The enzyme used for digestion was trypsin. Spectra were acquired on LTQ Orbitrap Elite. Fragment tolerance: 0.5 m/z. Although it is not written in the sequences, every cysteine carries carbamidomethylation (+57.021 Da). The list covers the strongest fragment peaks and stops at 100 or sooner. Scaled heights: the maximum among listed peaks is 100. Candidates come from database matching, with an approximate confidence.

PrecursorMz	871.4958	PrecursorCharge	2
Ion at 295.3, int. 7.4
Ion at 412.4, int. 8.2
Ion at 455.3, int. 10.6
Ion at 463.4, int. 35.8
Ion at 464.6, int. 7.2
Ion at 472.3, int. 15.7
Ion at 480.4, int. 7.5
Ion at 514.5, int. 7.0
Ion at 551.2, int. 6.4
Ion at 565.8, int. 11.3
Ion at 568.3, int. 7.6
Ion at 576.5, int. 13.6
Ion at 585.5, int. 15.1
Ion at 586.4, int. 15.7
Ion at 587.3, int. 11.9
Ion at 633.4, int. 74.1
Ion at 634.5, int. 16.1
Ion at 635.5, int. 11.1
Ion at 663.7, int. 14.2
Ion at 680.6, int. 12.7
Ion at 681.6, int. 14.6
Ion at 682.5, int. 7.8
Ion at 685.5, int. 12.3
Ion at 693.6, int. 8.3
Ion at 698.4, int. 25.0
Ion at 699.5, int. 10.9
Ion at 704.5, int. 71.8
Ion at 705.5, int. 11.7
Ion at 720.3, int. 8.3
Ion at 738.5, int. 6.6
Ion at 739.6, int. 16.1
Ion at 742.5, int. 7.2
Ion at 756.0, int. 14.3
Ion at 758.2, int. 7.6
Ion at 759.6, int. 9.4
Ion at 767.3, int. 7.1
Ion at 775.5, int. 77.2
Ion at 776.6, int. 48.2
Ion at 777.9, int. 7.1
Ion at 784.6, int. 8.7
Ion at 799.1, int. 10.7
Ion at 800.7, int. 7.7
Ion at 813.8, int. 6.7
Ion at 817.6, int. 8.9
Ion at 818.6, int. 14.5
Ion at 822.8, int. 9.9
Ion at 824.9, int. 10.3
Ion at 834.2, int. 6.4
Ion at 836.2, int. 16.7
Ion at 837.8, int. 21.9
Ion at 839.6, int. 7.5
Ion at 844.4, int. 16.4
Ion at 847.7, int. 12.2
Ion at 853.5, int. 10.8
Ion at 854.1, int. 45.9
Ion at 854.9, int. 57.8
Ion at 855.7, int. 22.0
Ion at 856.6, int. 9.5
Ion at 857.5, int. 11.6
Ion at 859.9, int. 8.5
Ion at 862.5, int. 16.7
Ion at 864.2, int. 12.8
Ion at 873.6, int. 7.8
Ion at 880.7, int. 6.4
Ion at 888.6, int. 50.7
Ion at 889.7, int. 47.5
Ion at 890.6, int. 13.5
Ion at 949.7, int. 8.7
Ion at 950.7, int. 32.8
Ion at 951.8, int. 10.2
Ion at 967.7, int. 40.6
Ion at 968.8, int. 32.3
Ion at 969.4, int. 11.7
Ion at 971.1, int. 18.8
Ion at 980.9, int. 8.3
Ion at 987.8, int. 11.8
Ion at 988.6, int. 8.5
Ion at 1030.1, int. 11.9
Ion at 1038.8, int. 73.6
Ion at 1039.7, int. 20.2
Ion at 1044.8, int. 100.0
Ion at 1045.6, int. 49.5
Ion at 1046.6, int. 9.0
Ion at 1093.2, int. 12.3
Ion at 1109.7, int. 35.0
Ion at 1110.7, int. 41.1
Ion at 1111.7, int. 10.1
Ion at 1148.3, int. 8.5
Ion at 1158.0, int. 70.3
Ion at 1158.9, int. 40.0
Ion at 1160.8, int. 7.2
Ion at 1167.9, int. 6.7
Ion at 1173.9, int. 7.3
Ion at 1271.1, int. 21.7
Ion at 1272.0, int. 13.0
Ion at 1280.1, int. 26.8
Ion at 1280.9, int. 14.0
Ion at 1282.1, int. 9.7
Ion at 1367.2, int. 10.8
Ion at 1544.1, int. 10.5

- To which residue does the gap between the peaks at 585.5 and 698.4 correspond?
  Subtraction gives 112.9, which matches the residue mass of leucine or isoleucine (L/I) (113.1).

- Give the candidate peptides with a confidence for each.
  ASNQAILGVLAAGLSTGAK 0.99

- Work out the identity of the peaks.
  455.3 b5-NH3
463.4 y5
472.3 b5
568.3 b6-NH3
576.5 y6
585.5 b6
633.4 y7
634.5 y7 13C
680.6 b7-H2O
681.6 b7-NH3
682.5 b7-NH3 13C
698.4 b7
699.5 b7 13C
704.5 y8
705.5 y8 13C
738.5 b8-NH3
775.5 y9
776.6 y9 13C
836.2 y18^2
854.9 b9
855.7 b9 13C
862.5 precursor-H2O^2
888.6 y10
949.7 b10-H2O
950.7 b10-NH3
951.8 b10-NH3 13C
967.7 b10
987.8 y11
1038.8 b11
1039.7 b11 13C
1044.8 y12
1045.6 y12 13C
1109.7 b12
1158.0 y13
1158.9 y13 13C
1271.1 y14
1272.0 y14 13C

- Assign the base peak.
  m/z 1044.8: y12, the last 12 residues (GVLAAGLSTGAK), charge 1+.